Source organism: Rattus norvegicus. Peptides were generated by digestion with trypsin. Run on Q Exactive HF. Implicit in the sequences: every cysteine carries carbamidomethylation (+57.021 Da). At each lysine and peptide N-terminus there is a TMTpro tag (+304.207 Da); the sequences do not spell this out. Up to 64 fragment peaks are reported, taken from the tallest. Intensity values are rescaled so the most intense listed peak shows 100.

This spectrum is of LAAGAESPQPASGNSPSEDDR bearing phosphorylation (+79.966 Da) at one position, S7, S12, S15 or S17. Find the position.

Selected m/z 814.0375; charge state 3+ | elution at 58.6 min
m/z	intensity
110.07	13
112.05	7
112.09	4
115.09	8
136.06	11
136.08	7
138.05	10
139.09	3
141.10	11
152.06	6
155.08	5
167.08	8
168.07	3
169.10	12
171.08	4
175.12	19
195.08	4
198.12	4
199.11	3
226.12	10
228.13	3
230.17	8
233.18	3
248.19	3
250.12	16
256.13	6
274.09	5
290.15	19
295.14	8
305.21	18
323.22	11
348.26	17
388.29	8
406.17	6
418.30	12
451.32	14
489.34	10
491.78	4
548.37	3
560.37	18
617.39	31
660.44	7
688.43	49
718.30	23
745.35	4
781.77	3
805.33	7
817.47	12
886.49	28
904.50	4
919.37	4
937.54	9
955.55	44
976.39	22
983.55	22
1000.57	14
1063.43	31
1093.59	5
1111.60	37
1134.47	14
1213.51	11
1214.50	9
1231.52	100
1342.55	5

S7 is the modified position, so the peptide reads LAAGAES[+79.9663]PQPASGNSPSEDDR. Putting the modification on S7 matches y10 at 1063.43, y11 at 1134.47 and y12 at 1231.52; putting it on S12 does not. The site that agrees with y10 at 1063.43, y11 at 1134.47 and y12 at 1231.52 is S7 and not S15. The site that agrees with y6 at 718.30, y10 at 1063.43 and y12 at 1231.52 is S7 and not S17.

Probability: 99%
Labelled peaks:
  112.09 immonium R-NH3
  141.10 int. PA-CO
  169.10 int. PA
  175.12 y1
  198.12 int. PQ-CO
  226.12 int. PQ
  256.13 int. PAS
  290.15 y2
  305.21 whole tag
  418.30 b1
  489.34 b2
  560.37 b3
  617.39 b4
  660.44 a5
  688.43 b5
  718.30 y6
  805.33 y7
  817.47 b6
  886.49 b7-H3PO4
  919.37 y8
  976.39 y9
  983.55 b8-H3PO4
  1063.43 y10
  1111.60 b9-H3PO4
  1134.47 y11
  1213.51 y12-H2O
  1214.50 y12-NH3
  1231.52 y12
  1342.55 y13-NH3